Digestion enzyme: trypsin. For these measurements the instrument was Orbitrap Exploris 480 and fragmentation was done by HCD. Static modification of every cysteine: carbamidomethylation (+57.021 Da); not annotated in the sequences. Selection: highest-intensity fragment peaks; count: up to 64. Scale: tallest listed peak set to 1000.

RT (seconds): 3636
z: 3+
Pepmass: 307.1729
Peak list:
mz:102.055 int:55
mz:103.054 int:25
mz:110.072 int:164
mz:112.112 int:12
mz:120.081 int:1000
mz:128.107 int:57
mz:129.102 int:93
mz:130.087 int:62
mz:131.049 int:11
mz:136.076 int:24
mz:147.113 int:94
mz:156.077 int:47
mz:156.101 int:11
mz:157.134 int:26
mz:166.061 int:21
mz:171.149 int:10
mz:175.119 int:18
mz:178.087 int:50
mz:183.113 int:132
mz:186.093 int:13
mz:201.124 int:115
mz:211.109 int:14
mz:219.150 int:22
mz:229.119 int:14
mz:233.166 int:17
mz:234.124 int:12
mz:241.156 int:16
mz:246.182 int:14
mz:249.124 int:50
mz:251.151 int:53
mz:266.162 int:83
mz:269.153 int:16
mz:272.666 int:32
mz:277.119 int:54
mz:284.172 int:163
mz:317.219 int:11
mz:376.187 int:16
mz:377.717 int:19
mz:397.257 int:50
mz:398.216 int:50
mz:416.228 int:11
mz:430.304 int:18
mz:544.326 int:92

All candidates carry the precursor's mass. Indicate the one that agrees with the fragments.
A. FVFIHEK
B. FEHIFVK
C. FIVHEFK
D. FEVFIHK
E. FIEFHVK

The peptide is FEVFIHK (D).

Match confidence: secure, 99%
Matched peaks: y1+ 147.113, y2+ 284.172, y3+ 397.257, y4+ 544.326, y4++ 272.666, b2+ 277.119, b3+ 376.187, y1-H2O+ 129.102, y1-NH3+ 130.087, y2-H2O+ 266.162, y6-H2O++ 377.717, a2+ 249.124, EV-CO internal 201.124, EV-H2O internal 211.109, EV internal 229.119, IH internal 251.151, Imm-E 102.055, Imm-H 110.072, Imm-F 120.081